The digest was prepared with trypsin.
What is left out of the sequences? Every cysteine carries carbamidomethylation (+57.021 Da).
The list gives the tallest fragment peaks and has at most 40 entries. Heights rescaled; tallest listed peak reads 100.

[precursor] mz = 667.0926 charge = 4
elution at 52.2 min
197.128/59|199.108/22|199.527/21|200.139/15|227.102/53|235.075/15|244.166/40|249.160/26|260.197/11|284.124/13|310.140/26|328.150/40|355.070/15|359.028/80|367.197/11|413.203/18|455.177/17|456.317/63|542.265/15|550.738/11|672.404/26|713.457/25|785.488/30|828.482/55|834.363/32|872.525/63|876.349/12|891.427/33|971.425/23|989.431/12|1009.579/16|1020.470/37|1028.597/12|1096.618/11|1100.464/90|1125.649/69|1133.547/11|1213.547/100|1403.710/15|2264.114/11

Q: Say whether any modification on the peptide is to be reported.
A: Yes. Modification list: cyclisation to pyroglutamate on the N-terminus.

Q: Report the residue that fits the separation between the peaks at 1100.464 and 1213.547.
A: A residue mass of 113.084, that of leucine or isoleucine (L/I), matches the observed gap of 113.083.

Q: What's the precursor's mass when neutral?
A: M = (m/z − 1.00728) × 4 = 2664.341 Da.

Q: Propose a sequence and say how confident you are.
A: (-17.03)-QLDDELHHEIPETPSIDEKPVIK
Est. probability: 99%

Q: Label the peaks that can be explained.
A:
197.13  a2
199.11  TP internal
227.10  PE internal
260.20  y2
310.14  PET-H2O internal
328.15  PET internal
413.20  PSID internal
455.18  b4
456.32  y4
550.74  b9++
713.46  y6
828.48  y7
834.36  b7
971.43  b8
1028.60  y9
1100.46  b9
1125.65  y10
1213.55  b10

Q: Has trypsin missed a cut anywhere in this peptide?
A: No missed cleavages.

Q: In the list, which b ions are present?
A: b4, b7, b8, b9 and b10.

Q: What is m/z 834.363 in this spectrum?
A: What appears at m/z 834.363 is b7, namely the first 7 residues (QLDDELH), charge 1+.

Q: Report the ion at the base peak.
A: Ion b10 is the peak at m/z 1213.547: the first 10 residues (QLDDELHHEI), charge 1+.